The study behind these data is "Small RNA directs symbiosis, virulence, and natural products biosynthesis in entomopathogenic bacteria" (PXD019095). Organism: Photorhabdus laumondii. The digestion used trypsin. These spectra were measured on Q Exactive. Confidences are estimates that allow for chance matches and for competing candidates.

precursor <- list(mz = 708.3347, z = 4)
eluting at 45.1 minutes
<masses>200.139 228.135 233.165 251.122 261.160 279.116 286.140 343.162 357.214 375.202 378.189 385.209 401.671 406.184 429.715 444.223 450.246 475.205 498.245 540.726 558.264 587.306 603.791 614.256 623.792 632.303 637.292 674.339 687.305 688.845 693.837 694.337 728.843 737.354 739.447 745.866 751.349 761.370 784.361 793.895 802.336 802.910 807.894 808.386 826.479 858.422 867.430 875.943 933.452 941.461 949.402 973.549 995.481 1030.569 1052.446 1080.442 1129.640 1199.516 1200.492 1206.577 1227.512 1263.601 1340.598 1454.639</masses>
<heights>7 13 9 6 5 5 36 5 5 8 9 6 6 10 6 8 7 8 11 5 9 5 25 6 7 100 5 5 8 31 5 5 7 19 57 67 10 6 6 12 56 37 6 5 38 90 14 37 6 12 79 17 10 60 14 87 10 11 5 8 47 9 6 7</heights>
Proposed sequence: RGTENEDFMFLNLGPNHPSSHGAFR
Estimated confidence: 0.99
Runners-up: none close
Mods: none
Formula: C123H180N38O38S
Theoretical neutral mass: 2829.3041 Da
Bond coverage: 17 of 24
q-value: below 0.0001
Precursor neutral mass: 2829.310 Da
Stretches of unproven order: R1-E4, P15-N16, G22-R25
Ions assigned: y12++ 632.303 | y8 858.422 | b9 1080.442 | b8 949.402 | y14++ 745.866 | b7 802.336 | b10 1227.512 | y16++ 875.943 | y13++ 688.845 | y11++ 603.791 | y14-NH3++ 737.354 | a9 1052.446 | y16-NH3++ 867.430 | internal LN 228.135 | y15-NH3++ 793.895 | y17++ 941.461 | y9++ 498.245 | a10 1199.516 | internal GPNH 406.184 | y9 995.481 | internal FL-CO 233.165 | y12 1263.601 | b5 558.264 | y11 1206.577 | b6 687.305 | internal FLN 375.202 | b8++ 475.205 | b4 444.223 | b12 1454.639 | y4 450.246 | internal LN-CO 200.139 | y12-NH3++ 623.792 | b11 1340.598 | y7 761.370 | b13++ 784.361 | y8++ 429.715 | b10++ 614.256 | internal FM-CO 251.122 | b7++ 401.671 | y5 587.306 | internal FL 261.160 | b9++ 540.726 | internal FM 279.116 | y6 674.339